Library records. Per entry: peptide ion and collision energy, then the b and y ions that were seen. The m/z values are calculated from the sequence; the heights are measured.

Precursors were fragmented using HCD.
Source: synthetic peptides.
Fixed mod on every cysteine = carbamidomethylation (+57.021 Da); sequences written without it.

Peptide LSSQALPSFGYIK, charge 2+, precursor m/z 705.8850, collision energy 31
1297.679: 3 = y12+
1210.647: 4 = y11+
1151.573: 1 = b11+
1123.615: 2 = y10+
995.556: 21 = y9+
924.519: 22 = y8+
811.435: 100 = y7+
714.382: 5 = y6+
697.388: 1 = b7+
627.350: 8 = y5+
600.335: 2 = b6+
562.311: 1 = y10++
487.251: 13 = b5+
480.282: 9 = y4+
462.763: 1 = y8++
423.260: 4 = y3+
416.214: 3 = b4+
406.221: 4 = y7++
260.197: 4 = y2+
201.123: 13 = b2+
147.113: 5 = y1+

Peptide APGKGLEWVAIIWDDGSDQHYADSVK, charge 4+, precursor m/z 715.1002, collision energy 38
1436.592: 15 = y13+
1321.566: 16 = y12+
1206.539: 22 = y11+
1122.631: 23 = b11+
1009.547: 52 = b10+
947.458: 17 = y8+
938.509: 34 = b9+
929.452: 15 = y25+++
839.441: 76 = b8+
819.400: 37 = y7+
811.840: 29 = y14++
718.800: 35 = y13++
682.341: 48 = y6+
661.286: 24 = y12++
653.362: 48 = b7+
603.773: 25 = y11++
524.319: 18 = b6+
519.277: 43 = y5+
505.277: 14 = b10++
469.758: 14 = b9++
448.240: 34 = y4+
420.224: 26 = b8++
354.214: 13 = b4+
333.213: 46 = y3+
246.181: 20 = y2+
226.119: 12 = b3+
169.097: 33 = b2+
147.113: 100 = y1+

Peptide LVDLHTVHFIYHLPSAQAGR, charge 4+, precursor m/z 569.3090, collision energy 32
1359.717: 1 = y12+
1338.720: 6 = b11+
1212.648: 1 = y11+
1175.657: 3 = b10+
1099.564: 3 = y10+
1062.573: 3 = b9+
936.501: 4 = y9+
917.479: 1 = y16++
915.505: 2 = b8+
848.950: 5 = y15++
799.442: 11 = y8+
798.426: 2 = y14++
794.935: 1 = b13++
778.446: 1 = b7+
748.891: 4 = y13++
738.393: 10 = b12++
721.048: 3 = y19+++
688.025: 10 = y18+++
686.358: 100 = y7+
680.362: 4 = y12++
679.377: 1 = b6+
669.864: 5 = b11++
649.683: 1 = y17+++
611.988: 4 = y16+++
606.828: 1 = y11++
589.305: 19 = y6+
588.332: 6 = b10++
578.330: 1 = b5+
566.302: 3 = y15+++
531.790: 7 = b9++
502.273: 10 = y5+
499.597: 1 = y13+++
492.598: 2 = b12+++
468.754: 3 = y9++
458.256: 3 = b8++
431.236: 4 = y4+
400.225: 2 = y8++
343.683: 36 = y7++
328.187: 5 = b3+
303.178: 4 = y3+
251.640: 1 = y5++
232.140: 1 = y2+
213.160: 8 = b2+
175.119: 2 = y1+